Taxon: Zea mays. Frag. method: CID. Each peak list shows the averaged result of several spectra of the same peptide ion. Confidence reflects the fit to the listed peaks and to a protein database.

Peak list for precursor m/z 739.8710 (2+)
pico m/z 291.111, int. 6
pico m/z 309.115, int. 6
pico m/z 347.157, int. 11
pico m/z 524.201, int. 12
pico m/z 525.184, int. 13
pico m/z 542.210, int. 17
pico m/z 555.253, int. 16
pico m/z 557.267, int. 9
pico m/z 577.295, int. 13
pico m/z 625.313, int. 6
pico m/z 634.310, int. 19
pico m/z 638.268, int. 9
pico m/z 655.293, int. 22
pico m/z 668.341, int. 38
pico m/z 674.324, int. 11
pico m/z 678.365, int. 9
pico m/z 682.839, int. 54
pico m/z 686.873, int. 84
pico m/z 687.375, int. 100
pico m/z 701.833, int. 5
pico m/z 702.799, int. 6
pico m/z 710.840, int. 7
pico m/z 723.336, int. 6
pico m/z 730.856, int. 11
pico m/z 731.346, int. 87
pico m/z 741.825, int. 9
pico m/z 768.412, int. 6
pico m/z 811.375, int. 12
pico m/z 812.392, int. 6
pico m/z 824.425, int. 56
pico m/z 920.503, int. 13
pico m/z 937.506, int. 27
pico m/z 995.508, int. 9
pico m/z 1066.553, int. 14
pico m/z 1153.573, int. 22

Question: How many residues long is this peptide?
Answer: Residues: 14.

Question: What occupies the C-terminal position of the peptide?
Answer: Arginine, symbol R.

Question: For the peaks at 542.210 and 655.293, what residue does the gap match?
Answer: Taking the difference yields 113.083, in agreement with leucine or isoleucine (L/I), residue mass 113.084.

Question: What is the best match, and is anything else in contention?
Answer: NPNSEIGVLAHDGR - confident

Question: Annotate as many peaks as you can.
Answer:
- y3 +DGR, 347.157
- y5 +AH, 555.253
- y6 +L, 668.341
- y8 +GV, 824.425
- y9 +I, 937.506
- y10 +E, 1066.553
- y11 +S, 1153.573
- y11^2, 577.295
- y12^2 +N, 634.310
- y13^2 +P, 682.839
- b5, 542.210
- b6 +I, 655.293
- b8 +GV, 811.375
- b10 +LA, 995.508
- y12-H2O^2, 625.313
- y13-NH3^2, 674.324
- b3-NH3, 309.115
- b5-H2O, 524.201
- b5-NH3, 525.184
- b6-NH3, 638.268
- precursor-H2O^2, 730.856
- precursor-NH3^2, 731.346
- b8 13C, 812.392

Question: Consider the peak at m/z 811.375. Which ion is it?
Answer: Ion b8 is the peak at m/z 811.375: the first 8 residues (NPNSEIGV), charge 1+.